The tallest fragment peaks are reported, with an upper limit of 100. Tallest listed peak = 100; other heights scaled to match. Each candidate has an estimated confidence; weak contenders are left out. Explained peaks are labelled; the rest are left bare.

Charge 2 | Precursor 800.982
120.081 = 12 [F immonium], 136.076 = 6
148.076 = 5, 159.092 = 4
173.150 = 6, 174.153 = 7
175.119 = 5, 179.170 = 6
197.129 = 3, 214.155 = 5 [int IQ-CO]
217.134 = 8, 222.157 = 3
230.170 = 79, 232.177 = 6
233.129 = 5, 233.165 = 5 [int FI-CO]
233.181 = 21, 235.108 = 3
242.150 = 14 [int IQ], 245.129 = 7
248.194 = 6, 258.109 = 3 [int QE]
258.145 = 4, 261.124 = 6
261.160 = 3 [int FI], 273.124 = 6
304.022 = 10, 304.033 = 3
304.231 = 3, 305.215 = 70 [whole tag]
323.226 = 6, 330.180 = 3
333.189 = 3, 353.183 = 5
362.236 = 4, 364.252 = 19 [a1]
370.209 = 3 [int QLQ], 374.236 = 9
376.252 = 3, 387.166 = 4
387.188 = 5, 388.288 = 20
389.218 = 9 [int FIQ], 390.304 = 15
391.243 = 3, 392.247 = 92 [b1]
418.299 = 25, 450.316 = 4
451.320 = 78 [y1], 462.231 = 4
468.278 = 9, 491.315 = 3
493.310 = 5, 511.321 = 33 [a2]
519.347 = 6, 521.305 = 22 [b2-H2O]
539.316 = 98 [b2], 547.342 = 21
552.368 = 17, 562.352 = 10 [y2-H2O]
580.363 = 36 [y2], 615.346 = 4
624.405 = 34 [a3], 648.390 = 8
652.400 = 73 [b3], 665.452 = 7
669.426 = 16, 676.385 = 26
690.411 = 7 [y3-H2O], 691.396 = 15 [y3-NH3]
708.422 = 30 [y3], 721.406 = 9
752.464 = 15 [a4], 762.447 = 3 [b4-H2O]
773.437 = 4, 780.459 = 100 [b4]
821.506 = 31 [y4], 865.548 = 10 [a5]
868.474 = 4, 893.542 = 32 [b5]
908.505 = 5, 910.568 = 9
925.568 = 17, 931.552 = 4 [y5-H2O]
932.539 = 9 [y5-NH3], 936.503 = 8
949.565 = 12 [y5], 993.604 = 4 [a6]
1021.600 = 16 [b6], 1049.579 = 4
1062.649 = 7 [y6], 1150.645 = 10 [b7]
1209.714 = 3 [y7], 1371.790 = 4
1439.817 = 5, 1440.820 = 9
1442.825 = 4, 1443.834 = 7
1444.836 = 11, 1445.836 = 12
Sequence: (+304.21)-SFIQLQEK(+304.21), 99%
Elemental formula: C61[13C]14H123N13[15N]4O20
Monoisotopic mass: 1599.9481 Da
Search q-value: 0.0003
Organism: Rattus norvegicus
Measured neutral mass: 1599.949 Da

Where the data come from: Sample source (organism): Rattus norvegicus. The sample: strain: Wistar (RjHan:WI), male; material: liver; fraction: 1. Digestion: trypsin. Fragmentation by HCD; spectra measured on Q Exactive HF.